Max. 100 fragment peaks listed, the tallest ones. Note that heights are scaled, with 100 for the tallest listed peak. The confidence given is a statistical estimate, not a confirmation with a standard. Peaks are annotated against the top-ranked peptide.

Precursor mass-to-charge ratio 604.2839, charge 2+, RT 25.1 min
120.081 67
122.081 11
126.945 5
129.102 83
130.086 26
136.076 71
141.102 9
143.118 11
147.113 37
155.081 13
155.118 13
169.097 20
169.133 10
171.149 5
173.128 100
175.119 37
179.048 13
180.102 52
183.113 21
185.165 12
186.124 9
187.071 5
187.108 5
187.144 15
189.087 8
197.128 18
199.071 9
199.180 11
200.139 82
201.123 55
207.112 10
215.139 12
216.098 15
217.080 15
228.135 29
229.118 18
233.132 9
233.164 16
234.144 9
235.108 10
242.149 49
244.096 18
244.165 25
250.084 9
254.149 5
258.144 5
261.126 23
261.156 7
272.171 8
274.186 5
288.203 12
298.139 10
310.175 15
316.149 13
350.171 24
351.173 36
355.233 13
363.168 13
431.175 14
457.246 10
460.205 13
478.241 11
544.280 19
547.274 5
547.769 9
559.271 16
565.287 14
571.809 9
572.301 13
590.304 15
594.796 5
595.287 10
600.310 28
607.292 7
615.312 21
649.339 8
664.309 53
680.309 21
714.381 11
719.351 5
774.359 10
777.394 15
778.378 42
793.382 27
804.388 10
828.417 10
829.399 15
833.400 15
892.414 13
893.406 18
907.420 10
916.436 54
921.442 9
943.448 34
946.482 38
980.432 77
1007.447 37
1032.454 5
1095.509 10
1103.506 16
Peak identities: {"y1": 175.119, "y2": 274.186, "y4": 478.241, "y5": 607.292, "y6": 664.309, "y7": 777.394, "y8": 892.414, "y9": 1007.447, "b2": 201.123, "b3": 316.149, "b4": 431.175, "y6-CH4SO": 600.310, "y8-CH4SO": 828.417, "y9-CH4SO": 943.448, "y10-NH3": 1103.506, "b2-H2O": 183.113, "b3-H2O": 298.139, "a2": 173.128, "p-H2O²⁺": 595.287}
Suggested sequence: SIDDLGEGM[+15.9949]VR
Certainty: 0.50
Other contenders: SIDDIGEGM[+15.9949]VR - 0.50
The I/L forms fit the peaks equally well.
Neutral mass: 1206.553 Da

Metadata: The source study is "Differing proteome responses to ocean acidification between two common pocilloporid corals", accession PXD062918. Sample species: Stylophora pistillata. Tissue lysed in 5% SDS buffer with grinding and sonication, reduced (DTT), alkylated (IAA), ethanol-precipitated, digested with trypsin, C18 SPE desalted; label-free LC-MS/MS on Q Exactive HF (P. damicornis) and Orbitrap Fusion Lumos. The sample: material: whole body tissue; treatment: seawater pCO2 ~940 ppm; time: 62 days; medium: seawater at 28 C; method: Q Exactive HF, label-free. Enzymatic digestion was performed using trypsin. Fragmentation used: HCD.